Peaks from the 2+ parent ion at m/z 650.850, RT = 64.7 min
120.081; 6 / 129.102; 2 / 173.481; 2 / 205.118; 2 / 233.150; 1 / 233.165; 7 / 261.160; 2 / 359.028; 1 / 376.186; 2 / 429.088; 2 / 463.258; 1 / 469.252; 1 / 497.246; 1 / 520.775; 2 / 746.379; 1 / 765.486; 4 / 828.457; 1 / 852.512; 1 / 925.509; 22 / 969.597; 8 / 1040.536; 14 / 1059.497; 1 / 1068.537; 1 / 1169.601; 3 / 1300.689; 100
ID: FIDPNERPVTL
P(correct): 0.99
Other contenders: none close
Modifications: none | Molecular formula: C59H93N15O18 | Calculated monoisotopic mass: 1299.6823 Da | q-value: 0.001 | Neutral mass: 1299.685 Da
Peak identities:
m/z 233.150: y2
m/z 828.457: y7
m/z 925.509: y8
m/z 463.258: y8++
m/z 1040.536: y9
m/z 520.775: y9++
m/z 261.160: b2
m/z 376.186: b3
m/z 1068.537: b9
m/z 1169.601: b10
m/z 233.165: a2
m/z 1300.689: precursor
m/z 497.246: int PNER
m/z 120.081: immonium F

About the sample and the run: This sample is of Homo sapiens origin. Conditions of this sample: run type: fraction series; strain: SK-N-MC expressing HLA-A*02:01; material: cells; health: Ewing sarcoma; treatment: untreated; extract: HLA class I peptides (bb7.2 immunoprecipitation); fraction: 1. No protease step here; the peptides were measured undigested. The data come from Orbitrap Fusion.